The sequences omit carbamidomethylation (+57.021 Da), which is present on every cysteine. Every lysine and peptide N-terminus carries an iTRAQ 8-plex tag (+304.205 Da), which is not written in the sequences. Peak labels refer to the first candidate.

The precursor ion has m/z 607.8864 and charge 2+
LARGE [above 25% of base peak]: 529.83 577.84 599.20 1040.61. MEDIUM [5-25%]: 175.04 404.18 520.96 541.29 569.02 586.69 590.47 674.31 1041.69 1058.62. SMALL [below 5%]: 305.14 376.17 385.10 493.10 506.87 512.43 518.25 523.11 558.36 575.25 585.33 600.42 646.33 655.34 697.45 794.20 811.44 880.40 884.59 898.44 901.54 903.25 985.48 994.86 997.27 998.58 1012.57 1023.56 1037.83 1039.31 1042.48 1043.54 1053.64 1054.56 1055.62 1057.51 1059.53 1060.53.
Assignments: 175.04 is y1; 541.29 is y4; 697.45 is y6; 811.44 is y7; 404.18 is b1; 518.25 is b2; 575.25 is b3; 674.31 is b4; 884.59 is b6; 1040.61 is b7; 520.96 is b7^2+; 1023.56 is b7-17; 646.33 is a4; 1012.57 is a7; 599.20 is precursor-18^2+; 1041.69 is b7 isotope
Call: VNGVPLRR
Estimated probability: 0.98
PTMs: only the fixed ones
Monoisotopic mass: 1213.7562 Da
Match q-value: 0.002

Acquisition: This sample is of Saccharomyces cerevisiae origin. Cleavage enzyme: trypsin. Fragmentation used: CID. The fragment scans are low resolution (about ±0.5 m/z).